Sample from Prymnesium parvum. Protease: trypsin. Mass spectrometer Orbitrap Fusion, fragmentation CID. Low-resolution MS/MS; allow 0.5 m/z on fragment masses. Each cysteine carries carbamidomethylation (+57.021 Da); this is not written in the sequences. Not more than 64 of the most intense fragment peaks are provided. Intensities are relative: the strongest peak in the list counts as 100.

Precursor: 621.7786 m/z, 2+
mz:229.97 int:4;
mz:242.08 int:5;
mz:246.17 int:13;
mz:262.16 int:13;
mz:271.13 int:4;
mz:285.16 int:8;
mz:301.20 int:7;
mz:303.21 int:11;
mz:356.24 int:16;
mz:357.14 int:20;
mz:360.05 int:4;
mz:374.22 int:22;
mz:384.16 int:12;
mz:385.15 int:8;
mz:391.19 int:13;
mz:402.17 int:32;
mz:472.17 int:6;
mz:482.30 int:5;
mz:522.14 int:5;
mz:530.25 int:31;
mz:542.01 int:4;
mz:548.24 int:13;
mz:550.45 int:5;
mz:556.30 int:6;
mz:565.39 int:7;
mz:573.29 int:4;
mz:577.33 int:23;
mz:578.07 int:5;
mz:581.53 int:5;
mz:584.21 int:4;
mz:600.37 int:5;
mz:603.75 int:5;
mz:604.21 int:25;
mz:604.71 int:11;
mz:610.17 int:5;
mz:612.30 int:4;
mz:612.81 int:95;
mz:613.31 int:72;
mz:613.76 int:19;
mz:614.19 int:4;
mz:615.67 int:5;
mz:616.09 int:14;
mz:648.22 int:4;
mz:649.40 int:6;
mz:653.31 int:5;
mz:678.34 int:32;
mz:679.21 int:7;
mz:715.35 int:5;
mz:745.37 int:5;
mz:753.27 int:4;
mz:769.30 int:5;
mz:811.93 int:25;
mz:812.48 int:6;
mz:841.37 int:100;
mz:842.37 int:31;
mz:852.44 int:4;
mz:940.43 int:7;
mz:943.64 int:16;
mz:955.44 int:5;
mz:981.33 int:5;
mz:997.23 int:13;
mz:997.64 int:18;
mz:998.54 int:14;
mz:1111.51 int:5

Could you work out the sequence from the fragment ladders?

The precursor's neutral mass is 1241.543 Da, given m/z 621.7786 and charge 2+.

y ions read from the C-terminal end; the starting point is water plus a proton (19.018):
y2 262.16: +243.14 = perhaps D + K/Q, or E + N, or G + W, or R + S (order unknown)
y3 391.19: +129.03 = E
y4 577.33: +186.14 = W
y5 678.34: +101.01 = T
y6 841.37: +163.03 = Y
y7 940.43: +99.06 = V
y8 997.64: +57.21 = G
y9 1111.51: +113.87 = N
From: last y ion; to: whole peptide (MH+); difference: 131.04 = M

From the N-terminus, the b series, with one proton (1.007) as its origin:
b2 246.17: +245.16 = perhaps M + N (order unknown)
b3 303.21: +57.04 = G
b4 402.17: +98.96 = V
b5 565.39: +163.22 = Y
b7 852.44: +287.05 = perhaps M + R, or T + W (order unknown)
b8 981.33: +128.89 = E
From the final b ion to the whole peptide (MH+ minus water): 243.21 = perhaps D + K/Q, or E + N, or G + W, or R + S (order unknown)

That gives MNGVYTWE<gap 243.14>; these steps do not settle the rest.

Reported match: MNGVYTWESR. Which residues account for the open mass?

243.14 Da is SR, whose residues add up to 243.133.
Total: 1241.550 Da calculated, 1241.543 Da from the precursor.

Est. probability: 99%
Peak labels: 841.37 = y6; 612.81 = p-H2O++; 402.17 = b4; 678.34 = y5; 842.37 = y6 M+1; 577.33 = y4; 374.22 = a4 or y3-NH3; 997.64 = y8; 998.54 = y8 M+1; 262.16 = y2; 246.17 = b2; 548.24 = b5-NH3; 391.19 = y3; 384.16 = b4-H2O; 303.21 = b3; 285.16 = b3-H2O; 940.43 = y7; 679.21 = y5 M+1; 565.39 = b5; 556.30 = y9++; 981.33 = b8; 1111.51 = y9; 648.22 = b6-H2O; 852.44 = b7